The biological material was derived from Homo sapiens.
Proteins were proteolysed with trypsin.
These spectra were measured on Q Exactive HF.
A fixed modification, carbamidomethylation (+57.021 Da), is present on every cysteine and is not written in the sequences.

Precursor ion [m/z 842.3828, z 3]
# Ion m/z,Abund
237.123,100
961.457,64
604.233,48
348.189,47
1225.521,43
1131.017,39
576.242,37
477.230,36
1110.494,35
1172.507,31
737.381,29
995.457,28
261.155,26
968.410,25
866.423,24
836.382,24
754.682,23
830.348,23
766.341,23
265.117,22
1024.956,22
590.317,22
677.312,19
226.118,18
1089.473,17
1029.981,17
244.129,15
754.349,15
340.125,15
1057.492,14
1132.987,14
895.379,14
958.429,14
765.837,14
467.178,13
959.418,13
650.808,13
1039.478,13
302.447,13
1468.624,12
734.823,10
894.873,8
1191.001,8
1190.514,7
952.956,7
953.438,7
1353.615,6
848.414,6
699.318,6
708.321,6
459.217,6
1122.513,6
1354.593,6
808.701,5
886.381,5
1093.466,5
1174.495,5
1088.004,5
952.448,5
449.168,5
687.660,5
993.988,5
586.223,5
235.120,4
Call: TYSDHPEKVNKDDEEFIESNK picked at isotope +1
Estimated confidence: 90%
Alternative assignments: none
Mods: none; Chemical formula: C108H162N28O42; Theoretical neutral mass: 2523.1401 Da; Bond coverage: 15 of 20; Precursor neutral mass: 2524.127 Da (M+1 peak); Order not fixed by the main ion series: T1-Y2, S3-D4, P6-K8, N20-K21
Explained peaks:
ion	m/z
y2+	261.155
y3+	348.189
y4+	477.230
y5+	590.317
y6+	737.381
y7+	866.423
y8+	995.457
y9+	1110.494
y10+	1225.521
y11+	1353.615
y11++	677.312
b2+	265.117
b4+	467.178
b5+	604.233
b8+	958.429
b9+	1057.492
y2-NH3+	244.129
y4-H2O+	459.217
y7-H2O+	848.414
y9-NH3+	1093.466
y16-NH3++	952.448
b4-H2O+	449.168
b5-H2O+	586.223
b9-H2O+	1039.478
b12-NH3++	699.318
b16-NH3++	959.418
a2+	237.123
a5+	576.242
p-NH3+++	836.382
internal HP	235.120
internal SDH	340.125
y16-NH3++ M+1	952.956